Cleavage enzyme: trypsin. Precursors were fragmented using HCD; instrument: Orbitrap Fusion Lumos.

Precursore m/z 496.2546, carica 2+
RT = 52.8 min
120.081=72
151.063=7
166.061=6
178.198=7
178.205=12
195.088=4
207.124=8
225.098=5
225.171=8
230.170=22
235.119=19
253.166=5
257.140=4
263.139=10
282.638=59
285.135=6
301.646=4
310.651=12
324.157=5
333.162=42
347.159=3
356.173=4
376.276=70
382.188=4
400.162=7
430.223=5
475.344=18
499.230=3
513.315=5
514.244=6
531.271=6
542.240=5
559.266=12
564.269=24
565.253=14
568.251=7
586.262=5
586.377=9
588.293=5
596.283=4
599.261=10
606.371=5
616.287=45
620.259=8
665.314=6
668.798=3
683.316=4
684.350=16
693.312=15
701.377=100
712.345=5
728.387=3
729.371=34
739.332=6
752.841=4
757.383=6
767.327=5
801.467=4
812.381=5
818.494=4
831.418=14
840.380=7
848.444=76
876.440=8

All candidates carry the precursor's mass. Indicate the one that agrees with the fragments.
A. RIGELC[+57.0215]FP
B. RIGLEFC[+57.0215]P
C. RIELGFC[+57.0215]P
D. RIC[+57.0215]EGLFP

D (RIC[+57.0215]EGLFP).

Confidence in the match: 0.98
Fragment matches:
120.081	immonium F
253.166	b2-NH3
263.139	y2
430.223	b3
531.271	a4
542.240	b4-NH3
559.266	b4
588.293	a5
599.261	b5-NH3
616.287	b5
701.377	a6
712.345	b6-NH3
729.371	b6
848.444	a7
876.440	b7